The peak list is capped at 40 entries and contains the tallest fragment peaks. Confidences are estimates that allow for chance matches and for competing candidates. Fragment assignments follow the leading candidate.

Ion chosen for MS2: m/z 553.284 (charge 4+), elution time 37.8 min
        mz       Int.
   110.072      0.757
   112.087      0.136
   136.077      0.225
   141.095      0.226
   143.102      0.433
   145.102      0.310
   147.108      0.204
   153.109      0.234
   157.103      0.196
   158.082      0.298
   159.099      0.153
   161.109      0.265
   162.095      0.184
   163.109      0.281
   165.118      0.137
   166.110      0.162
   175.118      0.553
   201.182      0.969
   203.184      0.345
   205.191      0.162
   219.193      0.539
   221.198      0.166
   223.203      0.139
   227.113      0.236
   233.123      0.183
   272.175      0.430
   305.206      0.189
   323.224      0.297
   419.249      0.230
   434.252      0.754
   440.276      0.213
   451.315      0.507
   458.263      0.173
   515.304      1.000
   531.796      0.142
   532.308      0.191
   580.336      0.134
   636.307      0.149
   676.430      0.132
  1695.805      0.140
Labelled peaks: 175.12 -> y1+, 272.18 -> y2+, 515.30 -> y4+, 434.25 -> b1+, 458.26 -> b5++, 531.80 -> b6++, 1695.81 -> b11+, 112.09 -> imm(R-NH3), 136.08 -> imm(Y)
Suggested sequence: (+304.21)-ELPRDFPYEEDSRPR - very likely
Modifications: an iTRAQ 8-plex tag on the N-terminus | Theoretical neutral mass: 2209.1070 Da | Backbone bonds with an ion: 6 of 14 | Source protein: Splicing factor 45 (RBM17, Q96I25) | Order taken from the database: L2-D5, P7-D11, S12-R13

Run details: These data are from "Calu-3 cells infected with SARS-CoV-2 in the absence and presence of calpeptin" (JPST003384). Sample source (organism): Homo sapiens. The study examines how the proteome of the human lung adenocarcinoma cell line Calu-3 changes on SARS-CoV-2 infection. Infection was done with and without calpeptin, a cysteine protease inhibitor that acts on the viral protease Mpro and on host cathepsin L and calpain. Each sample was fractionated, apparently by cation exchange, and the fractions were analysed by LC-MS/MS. Sample details: strain: Calu-3; material: cells. The proteins had been digested by trypsin. Mass spectrometer used: TripleTOF 5600.